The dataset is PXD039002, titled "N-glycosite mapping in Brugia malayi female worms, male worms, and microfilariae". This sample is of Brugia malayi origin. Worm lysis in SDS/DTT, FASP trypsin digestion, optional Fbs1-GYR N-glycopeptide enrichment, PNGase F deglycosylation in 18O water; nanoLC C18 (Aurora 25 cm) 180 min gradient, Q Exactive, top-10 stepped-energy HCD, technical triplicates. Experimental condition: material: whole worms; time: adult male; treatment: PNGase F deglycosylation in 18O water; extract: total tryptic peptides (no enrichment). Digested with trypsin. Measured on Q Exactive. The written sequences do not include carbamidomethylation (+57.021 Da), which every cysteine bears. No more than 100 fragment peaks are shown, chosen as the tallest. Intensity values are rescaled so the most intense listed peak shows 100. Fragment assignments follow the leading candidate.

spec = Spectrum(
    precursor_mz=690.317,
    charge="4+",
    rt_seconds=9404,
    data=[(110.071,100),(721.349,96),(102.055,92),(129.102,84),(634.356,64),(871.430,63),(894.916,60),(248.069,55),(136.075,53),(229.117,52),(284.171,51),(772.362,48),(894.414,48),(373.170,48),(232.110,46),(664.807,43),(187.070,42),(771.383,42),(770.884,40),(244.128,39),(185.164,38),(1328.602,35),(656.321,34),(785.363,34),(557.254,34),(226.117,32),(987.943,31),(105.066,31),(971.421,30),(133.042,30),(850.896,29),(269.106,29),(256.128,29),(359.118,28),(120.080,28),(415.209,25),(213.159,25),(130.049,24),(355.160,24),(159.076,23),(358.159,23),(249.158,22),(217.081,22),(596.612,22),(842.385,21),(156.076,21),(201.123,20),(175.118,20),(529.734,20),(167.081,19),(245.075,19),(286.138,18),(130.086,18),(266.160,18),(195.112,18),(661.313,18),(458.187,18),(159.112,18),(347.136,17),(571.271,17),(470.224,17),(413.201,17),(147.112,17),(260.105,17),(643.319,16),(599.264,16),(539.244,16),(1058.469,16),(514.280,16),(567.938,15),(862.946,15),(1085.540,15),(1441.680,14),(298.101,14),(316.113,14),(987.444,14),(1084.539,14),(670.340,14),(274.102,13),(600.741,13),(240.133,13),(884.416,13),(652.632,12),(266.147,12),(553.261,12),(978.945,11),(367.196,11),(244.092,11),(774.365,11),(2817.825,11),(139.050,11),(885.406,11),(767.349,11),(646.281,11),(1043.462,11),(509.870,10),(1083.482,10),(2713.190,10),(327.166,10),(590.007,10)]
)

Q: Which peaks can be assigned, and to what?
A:
m/z 102.055: immonium E
m/z 110.071: immonium H
m/z 129.102: y1-H2O
m/z 130.086: y1-NH3
m/z 133.042: immonium C(cam)
m/z 147.112: y1
m/z 159.076: int EG-CO
m/z 185.164: int VI-CO
m/z 187.070: int EG
m/z 201.123: int VE-CO
m/z 213.159: int VI
m/z 217.081: int ES
m/z 226.117: b2-H2O
m/z 229.117: int VE
m/z 232.110: int CV-CO
m/z 244.092: int EN
m/z 244.128: b2
m/z 245.075: int DE
m/z 248.069: int SC
m/z 260.105: int CV
m/z 266.160: y2-H2O
m/z 269.106: int MH
m/z 274.102: int GES
m/z 284.171: y2
m/z 286.138: int VEG
m/z 298.101: int EGE-H2O
m/z 316.113: int EGE
m/z 347.136: int SCV
m/z 355.160: b3-H2O
m/z 358.159: int IDE
m/z 359.118: int DEN
m/z 373.170: b3
m/z 413.201: int EPSV
m/z 415.209: y3
m/z 458.187: int DENV
m/z 470.224: b4
m/z 514.280: y4
m/z 529.734: b10++
m/z 539.244: b5-H2O
m/z 557.254: b5
m/z 596.612: y15+++
m/z 599.264: int PSVEGE
m/z 600.741: b11-H2O++
m/z 643.319: y5
m/z 656.321: b6
m/z 664.807: y11++
m/z 721.349: y12++
m/z 767.349: b7-H2O
m/z 770.884: y13++
m/z 771.383: y13++ 13C
m/z 772.362: y6
m/z 785.363: b7
m/z 842.385: b8
m/z 850.896: y14++
m/z 871.430: y7
m/z 885.406: y15-H2O++
m/z 894.414: y15++
m/z 894.916: y15++ 13C
m/z 971.421: b9
m/z 987.444: y17++
m/z 987.943: y17++ 13C
m/z 1043.462: y18-NH3++
m/z 1084.539: y9
m/z 1085.540: y9 13C
m/z 1328.602: y11
m/z 1441.680: y12

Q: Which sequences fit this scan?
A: DKEPSVEGESCVIDENVVEEVMHK 0.99